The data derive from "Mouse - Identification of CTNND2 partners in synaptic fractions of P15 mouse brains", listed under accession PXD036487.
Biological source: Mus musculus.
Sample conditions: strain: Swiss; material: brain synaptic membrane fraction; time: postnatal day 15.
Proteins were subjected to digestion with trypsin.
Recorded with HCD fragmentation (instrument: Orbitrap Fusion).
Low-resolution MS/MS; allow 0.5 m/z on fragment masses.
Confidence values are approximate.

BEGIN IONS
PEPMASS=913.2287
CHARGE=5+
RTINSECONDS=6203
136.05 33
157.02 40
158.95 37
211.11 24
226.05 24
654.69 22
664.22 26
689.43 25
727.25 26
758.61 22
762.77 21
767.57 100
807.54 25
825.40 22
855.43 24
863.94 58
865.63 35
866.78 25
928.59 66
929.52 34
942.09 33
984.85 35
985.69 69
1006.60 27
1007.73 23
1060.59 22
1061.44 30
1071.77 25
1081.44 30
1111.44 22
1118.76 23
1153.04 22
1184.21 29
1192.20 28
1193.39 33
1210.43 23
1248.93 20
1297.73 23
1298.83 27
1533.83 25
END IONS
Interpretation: DRYTKPLTFADCISDELPLGWEEAYDPQVGDYFIDHNTK (90%)
Elemental formula: C206H297N49O67S
Error: +0.2 ppm
Share of listed intensity explained: 54%
Bonds covered: 11 of 38
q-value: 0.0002
Protein match: Protein KIBRA (Wwc1, Q5SXA9)
Residues: 39-77
Species: Mus musculus
Neutral mass: 4561.107 Da
Ions assigned:
  136.05 immonium Y
  158.95 immonium W
  654.69 b11 2+ or y11 2+
  664.22 b5
  727.25 y6
  762.77 b13 2+
  767.57 y13 2+
  863.94 b15 2+
  865.63 y22 3+
  928.59 b16 2+
  942.09 y16 2+
  984.85 b17 2+
  1006.60 y17 2+
  1081.44 b19-NH3 2+ or b19-H2O 2+
  1118.76 b20 2+ or b29 3+
  1193.39 b10
  1248.93 y21 2+
  1297.73 y22 2+
  1533.83 y13